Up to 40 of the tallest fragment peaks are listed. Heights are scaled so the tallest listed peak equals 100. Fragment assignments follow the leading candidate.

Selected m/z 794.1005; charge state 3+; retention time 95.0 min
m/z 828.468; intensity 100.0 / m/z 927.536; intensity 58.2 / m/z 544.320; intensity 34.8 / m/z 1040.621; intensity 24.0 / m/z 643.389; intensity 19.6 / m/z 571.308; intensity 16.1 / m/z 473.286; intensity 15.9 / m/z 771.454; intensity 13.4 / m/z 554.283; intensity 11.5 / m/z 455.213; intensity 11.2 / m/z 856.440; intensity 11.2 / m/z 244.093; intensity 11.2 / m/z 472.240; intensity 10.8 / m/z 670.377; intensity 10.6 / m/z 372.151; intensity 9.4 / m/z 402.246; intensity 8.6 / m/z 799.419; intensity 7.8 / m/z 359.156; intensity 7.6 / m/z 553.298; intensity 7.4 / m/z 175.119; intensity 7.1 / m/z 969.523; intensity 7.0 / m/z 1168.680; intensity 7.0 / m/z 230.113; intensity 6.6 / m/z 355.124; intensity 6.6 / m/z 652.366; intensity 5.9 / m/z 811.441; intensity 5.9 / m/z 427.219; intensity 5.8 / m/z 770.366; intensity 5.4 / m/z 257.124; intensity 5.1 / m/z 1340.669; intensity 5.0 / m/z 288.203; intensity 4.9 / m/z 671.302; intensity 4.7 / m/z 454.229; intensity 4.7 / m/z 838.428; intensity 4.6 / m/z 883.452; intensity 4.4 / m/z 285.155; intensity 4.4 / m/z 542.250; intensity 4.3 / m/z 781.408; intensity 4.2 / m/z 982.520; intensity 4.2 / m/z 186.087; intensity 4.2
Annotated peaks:
828.468 y8
927.536 y9
544.320 y5
1040.621 y10
643.389 y6
571.308 b5
473.286 y4
771.454 y7
554.283 b5-NH3
455.213 b4-NH3
856.440 b8
244.093 internal-DQ
472.240 b4
670.377 b6
372.151 internal-DQQ
402.246 y3
799.419 b7
359.156 b3
553.298 b5-H2O
175.119 y1
969.523 b9
1168.680 y11
230.113 b2
652.366 b6-H2O
811.441 y8-NH3
257.124 internal-QQ
1340.669 b12
288.203 y2
454.229 b4-H2O
838.428 b8-H2O
285.155 internal-VGQ
781.408 b7-H2O
186.087 internal-GQ
Best match: QTEIVVEGIDQQLVGQVAANIR
Probability: 99%
Mods: none
Formula: C102H174N30O35
Precursor mass error: +1.6 ppm
Taxon: Paracoccus denitrificans
Order not fixed by the main ion series: Q1-T2, D10-Q11

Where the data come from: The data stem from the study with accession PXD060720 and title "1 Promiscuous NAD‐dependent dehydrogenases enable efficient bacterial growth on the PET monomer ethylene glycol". The sample material stems from Paracoccus denitrificans SD1. Sample conditions: material: cells. The peptides come from proteins digested with trypsin. The instrument was Orbitrap Exploris 480, and the fragmentation method was HCD.